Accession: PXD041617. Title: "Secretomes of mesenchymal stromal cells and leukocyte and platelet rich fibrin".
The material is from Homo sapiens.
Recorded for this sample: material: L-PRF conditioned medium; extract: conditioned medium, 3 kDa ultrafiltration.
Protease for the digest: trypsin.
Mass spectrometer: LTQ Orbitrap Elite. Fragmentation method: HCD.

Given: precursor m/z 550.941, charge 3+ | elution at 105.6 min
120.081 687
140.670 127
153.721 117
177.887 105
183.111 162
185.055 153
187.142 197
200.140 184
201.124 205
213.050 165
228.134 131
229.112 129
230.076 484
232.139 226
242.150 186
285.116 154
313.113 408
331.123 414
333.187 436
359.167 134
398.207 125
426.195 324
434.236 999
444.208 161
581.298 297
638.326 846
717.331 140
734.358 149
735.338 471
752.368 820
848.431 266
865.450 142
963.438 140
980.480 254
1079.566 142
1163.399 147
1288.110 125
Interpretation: DNTLQVDINGFTTGR
Match probability: 99%
Not ruled out: none
Formula: C69H111N21O26
Monoisotopic mass: 1649.8009 Da
Intensity explained: 79%
From protein: Transforming growth factor beta-1 proprotein (TGFB1, P01137)
Position in protein: 229-243
Measured neutral mass: 1649.801 Da
Order taken from the database: D1-N2, Q5-V6, G14-R15
Matched peaks: 232.139 y2; 333.187 y3; 434.236 y4; 581.298 y5; 638.326 y6; 752.368 y7; 865.450 y8; 980.480 y9; 230.076 b2; 331.123 b3; 444.208 b4; 734.358 y7-H2O; 735.338 y7-NH3; 848.431 y8-NH3; 963.438 y9-NH3; 213.050 b2-NH3; 313.113 b3-H2O; 426.195 b4-H2O; 200.140 internal QV-CO; 228.134 internal QV; 242.150 internal LQ; 120.081 imm. F